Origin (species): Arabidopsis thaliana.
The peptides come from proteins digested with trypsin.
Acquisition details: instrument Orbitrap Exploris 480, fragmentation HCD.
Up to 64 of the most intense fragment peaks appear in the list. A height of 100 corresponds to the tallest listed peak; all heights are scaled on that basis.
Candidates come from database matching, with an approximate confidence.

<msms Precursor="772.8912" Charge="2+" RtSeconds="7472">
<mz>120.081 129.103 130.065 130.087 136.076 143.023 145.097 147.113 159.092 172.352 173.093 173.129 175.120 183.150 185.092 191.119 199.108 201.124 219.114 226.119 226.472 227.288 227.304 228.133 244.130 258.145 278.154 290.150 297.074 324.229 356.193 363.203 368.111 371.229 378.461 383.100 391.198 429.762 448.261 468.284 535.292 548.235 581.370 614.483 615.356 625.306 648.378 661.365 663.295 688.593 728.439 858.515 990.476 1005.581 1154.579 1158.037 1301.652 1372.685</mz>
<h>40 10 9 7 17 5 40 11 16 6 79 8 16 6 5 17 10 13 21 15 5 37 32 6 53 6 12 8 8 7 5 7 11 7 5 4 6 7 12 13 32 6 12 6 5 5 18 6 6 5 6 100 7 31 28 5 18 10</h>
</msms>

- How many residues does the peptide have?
  Peptide length = 14 residues.

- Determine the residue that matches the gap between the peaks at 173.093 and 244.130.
  The residue mass of alanine (A) is 71.037, which matches the gap of 71.037.

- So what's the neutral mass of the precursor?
  With 1.00728 as the proton mass, (m/z − 1.00728) × 2 = 1543.768 Da.

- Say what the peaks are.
  120.081: immonium F | 129.103: y1-H2O | 130.087: y1-NH3 | 145.097: a2 | 147.113: y1 | 173.093: b2 | 173.129: IS-CO internal | 191.119: AF-CO internal | 201.124: IS internal | 219.114: AF internal | 226.119: b3-H2O | 244.130: b3 | 258.145: ISG internal | 278.154: y2 | 290.150: AAF internal | 297.074: FC(mmts) internal | 324.229: PII internal | 363.203: a4 | 368.111: AFC(mmts) internal | 371.229: IISG internal | 391.198: b4 | 429.762: y8^2 | 448.261: y4 | 468.284: PIISG internal | 535.292: y5 | 581.370: PIISGI internal | 648.378: y6 | 858.515: y8 | 1005.581: y9 | 1154.579: y10 | 1301.652: y11 | 1372.685: y12

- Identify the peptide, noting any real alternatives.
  {"TAAFC(mmts)FPIISGIMK": 0.90}

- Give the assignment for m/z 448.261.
  The ion at m/z 448.261 is y4, corresponding to the last 4 residues (GIMK), charge 1+.

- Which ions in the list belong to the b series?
  b2, b3 and b4.

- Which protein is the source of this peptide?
  DEAD-box ATP-dependent RNA helicase 37 (RH37, Q84W89), residues 210 to 223; number of other genes with the same peptide: 5.